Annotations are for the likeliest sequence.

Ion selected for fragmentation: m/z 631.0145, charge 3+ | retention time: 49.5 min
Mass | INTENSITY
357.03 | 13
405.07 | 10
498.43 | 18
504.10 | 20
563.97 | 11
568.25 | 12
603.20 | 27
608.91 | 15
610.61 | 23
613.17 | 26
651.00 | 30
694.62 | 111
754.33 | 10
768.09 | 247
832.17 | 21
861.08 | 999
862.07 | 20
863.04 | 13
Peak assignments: y12(2+) at 651.00, y13(2+) at 694.62, y14(2+) at 768.09, y16(2+) at 861.08
Matches:
1. AVGEFSSDNVLDKVLGLK (prob. 90%)
Modified residues: none; Precursor error: +6.2 ppm; Matched intensity: 85%; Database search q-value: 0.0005; Species: Trichococcus patagoniensis; Neutral mass: 1890.022 Da

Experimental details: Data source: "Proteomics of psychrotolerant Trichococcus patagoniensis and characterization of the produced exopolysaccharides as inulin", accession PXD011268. Derived from Trichococcus patagoniensis. Sample conditions: strain: DSM 18806T; material: cells; treatment: growth at 30 °C; extract: French press lysate, in-gel tryptic digest; fraction: gel slice a. Digested with trypsin. Instrument used: LTQ Orbitrap. Fragmentation used: CID. Expect fragment mass errors of up to 0.5 m/z.